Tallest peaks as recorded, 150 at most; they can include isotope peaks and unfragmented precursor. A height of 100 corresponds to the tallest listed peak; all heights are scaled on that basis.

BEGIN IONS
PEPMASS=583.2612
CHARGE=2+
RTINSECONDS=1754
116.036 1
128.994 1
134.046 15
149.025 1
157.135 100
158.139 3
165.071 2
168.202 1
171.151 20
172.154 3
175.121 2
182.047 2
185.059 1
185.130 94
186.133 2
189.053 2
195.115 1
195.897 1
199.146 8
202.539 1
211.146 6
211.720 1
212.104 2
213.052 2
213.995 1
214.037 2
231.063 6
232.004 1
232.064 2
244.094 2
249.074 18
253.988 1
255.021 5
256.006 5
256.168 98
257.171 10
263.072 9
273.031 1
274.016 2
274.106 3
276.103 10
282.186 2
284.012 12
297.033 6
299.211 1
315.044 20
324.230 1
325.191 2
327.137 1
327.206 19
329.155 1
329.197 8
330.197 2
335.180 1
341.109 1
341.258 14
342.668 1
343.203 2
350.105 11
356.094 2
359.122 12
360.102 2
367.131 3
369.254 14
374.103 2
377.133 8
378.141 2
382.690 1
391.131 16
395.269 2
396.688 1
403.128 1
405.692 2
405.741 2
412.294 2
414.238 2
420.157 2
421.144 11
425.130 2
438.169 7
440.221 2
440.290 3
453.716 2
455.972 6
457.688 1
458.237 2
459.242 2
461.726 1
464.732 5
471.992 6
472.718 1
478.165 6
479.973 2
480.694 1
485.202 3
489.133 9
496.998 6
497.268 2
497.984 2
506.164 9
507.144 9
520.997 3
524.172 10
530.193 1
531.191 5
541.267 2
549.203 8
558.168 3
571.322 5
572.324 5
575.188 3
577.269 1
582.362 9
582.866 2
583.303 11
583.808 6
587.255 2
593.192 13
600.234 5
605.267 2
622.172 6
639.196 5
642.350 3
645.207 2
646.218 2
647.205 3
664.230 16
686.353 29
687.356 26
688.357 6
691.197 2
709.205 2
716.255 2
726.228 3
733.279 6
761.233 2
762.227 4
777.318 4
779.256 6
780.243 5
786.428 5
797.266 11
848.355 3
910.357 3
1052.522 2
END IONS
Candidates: {"AIAIASDM(ox)QDD": 0.99}
Modifications: oxidation on M8 | Monoisotopic mass: 1164.4969 Da | Backbone bonds with an ion: 9 of 10 | Source protein: Cytidine deaminase (CDA, P32320) | Taxon: Homo sapiens | Residues whose order the peaks leave open: A1-I2
Matched peaks: 157.135 a(2) | 256.168 b(3) | 185.130 b(2) | 249.074 y(2) | 391.131 int. DM(ox)Q | 134.046 y(1) | 341.258 a(4) | 369.254 b(4) | 359.122 y(3)-H2O | 797.266 y(7) | 350.105 int. SDM(ox) | 421.144 int. ASDM(ox) | 276.103 int. M(ox)Q | 524.172 y(4) | 257.171 b(3)+i | 263.072 int. DM(ox) | 507.144 y(4)-NH3 | 506.164 y(4)-H2O | 377.133 y(3) | 478.165 int. SDM(ox)Q | 622.172 y(5)-NH3 | 231.063 y(2)-H2O | 779.256 y(7)-H2O | 639.196 y(5) | 780.243 y(7)-NH3 | 726.228 y(6) | 158.139 a(2)+i | 274.106 int. ASD | 440.290 b(5) | 910.357 y(8) | 642.350 b(7) | 709.205 y(6)-NH3 | 186.133 b(2)+i | 412.294 a(5) | 244.094 int. QD | 343.203 int. AIAS | 232.064 y(2)-H2O+i | 116.036 y(1)-H2O

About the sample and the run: The sample was sourced from Homo sapiens. For these spectra the fragmentation method was HCD.